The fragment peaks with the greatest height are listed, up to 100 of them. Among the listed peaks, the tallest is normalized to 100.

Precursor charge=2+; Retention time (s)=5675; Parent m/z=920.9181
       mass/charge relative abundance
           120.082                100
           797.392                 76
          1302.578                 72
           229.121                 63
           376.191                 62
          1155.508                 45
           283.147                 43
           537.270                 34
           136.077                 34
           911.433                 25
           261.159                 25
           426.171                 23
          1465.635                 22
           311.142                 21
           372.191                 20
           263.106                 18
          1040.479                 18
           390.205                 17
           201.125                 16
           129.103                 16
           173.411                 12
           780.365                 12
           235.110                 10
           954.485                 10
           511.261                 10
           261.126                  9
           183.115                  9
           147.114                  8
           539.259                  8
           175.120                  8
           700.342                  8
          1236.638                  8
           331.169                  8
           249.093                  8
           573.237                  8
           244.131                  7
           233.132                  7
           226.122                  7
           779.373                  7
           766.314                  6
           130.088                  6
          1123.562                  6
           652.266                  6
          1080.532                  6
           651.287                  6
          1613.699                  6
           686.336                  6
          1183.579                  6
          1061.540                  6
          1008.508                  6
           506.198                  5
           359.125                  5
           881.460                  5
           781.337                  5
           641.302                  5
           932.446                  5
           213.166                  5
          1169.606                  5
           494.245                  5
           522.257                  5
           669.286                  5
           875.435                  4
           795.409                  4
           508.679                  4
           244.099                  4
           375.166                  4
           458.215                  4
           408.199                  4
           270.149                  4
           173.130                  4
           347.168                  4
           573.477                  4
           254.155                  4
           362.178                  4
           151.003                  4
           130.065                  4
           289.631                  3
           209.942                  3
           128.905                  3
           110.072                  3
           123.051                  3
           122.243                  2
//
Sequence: IDFYFDENPYFENK
How sure: 0.99
PTMs: none
Explained intensity: 79%
Bonds covered: 12 of 13
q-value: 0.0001
Precursor neutral mass: 1839.822 Da
Order not shown by the fragments: I1-D2
Ions assigned:
m/z 147.114: y1
m/z 261.159: y2
m/z 390.205: y3
m/z 537.270: y4
m/z 700.342: y5
m/z 797.392: y6
m/z 911.433: y7
m/z 1040.479: y8
m/z 1155.508: y9
m/z 1302.578: y10
m/z 1465.635: y11
m/z 229.121: b2
m/z 376.191: b3
m/z 539.259: b4
m/z 129.103: y1-H2O
m/z 130.088: y1-NH3
m/z 244.131: y2-NH3
m/z 372.191: y3-H2O
m/z 779.373: y6-H2O
m/z 780.365: y6-NH3
m/z 201.125: a2
m/z 511.261: a4
m/z 233.132: internal PY-CO
m/z 235.110: internal DF-CO
m/z 261.126: internal PY
m/z 263.106: internal DF
m/z 283.147: internal FY-CO
m/z 311.142: internal FY
m/z 359.125: internal DEN
m/z 408.199: internal PYF
m/z 426.171: internal DFY
m/z 458.215: internal FYF
m/z 506.198: internal FDEN
m/z 573.237: internal DFYF
m/z 651.287: internal PYFEN
m/z 120.082: Imm-F
m/z 136.077: Imm-Y

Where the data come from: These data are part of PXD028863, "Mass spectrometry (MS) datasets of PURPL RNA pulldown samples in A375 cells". This one is from Homo sapiens. The protein sample was treated with trypsin for digestion. MS/MS on Orbitrap Fusion, fragmentation by HCD.